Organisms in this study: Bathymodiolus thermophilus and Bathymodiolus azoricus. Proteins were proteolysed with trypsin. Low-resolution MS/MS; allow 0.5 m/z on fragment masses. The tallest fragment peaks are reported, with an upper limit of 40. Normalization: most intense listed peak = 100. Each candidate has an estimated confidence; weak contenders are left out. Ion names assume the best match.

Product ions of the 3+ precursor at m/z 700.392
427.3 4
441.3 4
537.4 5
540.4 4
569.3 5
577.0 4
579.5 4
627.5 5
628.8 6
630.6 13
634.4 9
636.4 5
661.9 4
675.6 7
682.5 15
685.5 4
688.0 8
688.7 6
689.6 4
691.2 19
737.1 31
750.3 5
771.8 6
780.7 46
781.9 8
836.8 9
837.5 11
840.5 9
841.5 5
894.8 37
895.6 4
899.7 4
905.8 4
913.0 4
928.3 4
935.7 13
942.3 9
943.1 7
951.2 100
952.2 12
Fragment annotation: 537.4 y4; 636.4 y5; 750.3 y6; 630.6 y11 2+; 737.1 y13 2+; 780.7 y14 2+; 836.8 y15 2+; 894.8 y16 2+; 951.2 y17 2+; 427.3 b4; 540.4 b5; 627.5 b6; 840.5 b8; 675.6 b13 2+; 781.9 b15 2+; 942.3 y17-H2O 2+; 841.5 b8 M+1
Peptide: VVLDLSGRPGLELNVNFTR 0.99
Modifications: none; Chemical formula: C93H155N27O28; Neutral mass: 2098.154 Da; Order not shown by the fragments: G7-R8, P9-L13, N16-R19